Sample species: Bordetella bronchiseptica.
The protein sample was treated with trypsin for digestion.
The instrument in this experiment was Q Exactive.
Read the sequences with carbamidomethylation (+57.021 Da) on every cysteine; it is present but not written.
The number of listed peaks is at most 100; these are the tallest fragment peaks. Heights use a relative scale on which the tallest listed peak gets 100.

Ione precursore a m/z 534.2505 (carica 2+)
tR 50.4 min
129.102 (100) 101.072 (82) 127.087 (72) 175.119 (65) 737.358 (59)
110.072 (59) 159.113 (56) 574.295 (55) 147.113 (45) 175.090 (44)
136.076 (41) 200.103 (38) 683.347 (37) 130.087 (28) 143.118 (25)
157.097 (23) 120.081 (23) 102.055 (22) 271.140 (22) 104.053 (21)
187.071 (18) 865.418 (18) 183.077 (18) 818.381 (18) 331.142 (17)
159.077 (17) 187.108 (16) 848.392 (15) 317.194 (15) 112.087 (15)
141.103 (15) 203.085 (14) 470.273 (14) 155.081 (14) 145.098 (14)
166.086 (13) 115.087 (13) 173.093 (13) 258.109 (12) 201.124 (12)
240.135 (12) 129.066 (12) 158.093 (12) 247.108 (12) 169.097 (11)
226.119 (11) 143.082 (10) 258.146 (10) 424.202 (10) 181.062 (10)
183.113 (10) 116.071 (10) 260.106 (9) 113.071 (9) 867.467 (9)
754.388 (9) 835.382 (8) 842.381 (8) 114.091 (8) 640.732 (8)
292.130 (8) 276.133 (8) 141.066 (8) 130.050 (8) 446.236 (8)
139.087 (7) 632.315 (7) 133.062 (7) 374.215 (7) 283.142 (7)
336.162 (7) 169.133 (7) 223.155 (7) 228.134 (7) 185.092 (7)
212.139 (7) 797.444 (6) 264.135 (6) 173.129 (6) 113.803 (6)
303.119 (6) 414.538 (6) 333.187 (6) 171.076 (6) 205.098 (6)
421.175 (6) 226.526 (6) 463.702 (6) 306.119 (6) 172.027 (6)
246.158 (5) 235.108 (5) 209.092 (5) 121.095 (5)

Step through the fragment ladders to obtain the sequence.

A neutral mass of 1066.486 Da follows from the precursor at m/z 534.2505 with charge 2+.

Stepping through the y ions from the C-terminus, beginning from water plus a proton (19.018):
y1 175.119: +156.101 = R
y2 246.158: +71.039 = A
y3 317.194: +71.036 = A
y4 446.236: +129.042 = E
y ion 574.295: +128.059 = perhaps Q, or A + G (order unknown)
y ion 737.358: +163.063 = Y
y ion 865.418: +128.060 = Q
From the last y ion up to MH+: 202.08 = perhaps A + M, or D + S, or T + T (order unknown)

Take a proton (1.007) as the start and read the b series from the N-terminus:
b2 203.085: +202.078 = perhaps A + M, or D + S, or T + T (order unknown)
b3 331.142: +128.057 = Q

These singly charged ions give only part of the sequence: {202.078}QY{128.059}EAAR.

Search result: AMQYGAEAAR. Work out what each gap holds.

Gap 202.078 -> AM (202.078)
Gap 128.059 -> GA (128.059)
Total: 1066.487 Da calculated, 1066.486 Da from the precursor.

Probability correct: 99%
Peaks accounted for: [(101.072, "immonium Q"), (102.055, "immonium E"), (104.053, "immonium M"), (112.087, "immonium R-NH3"), (136.076, "immonium Y"), (158.093, "y1-NH3"), (175.090, "a2"), (175.119, "y1"), (203.085, "b2"), (246.158, "y2"), (258.109, "int. GAE"), (292.130, "int. YGA"), (317.194, "y3"), (331.142, "b3"), (421.175, "int. YGAE"), (424.202, "y8-H2O++"), (446.236, "y4"), (574.295, "y6"), (737.358, "y7"), (848.392, "y8-NH3"), (865.418, "y8")]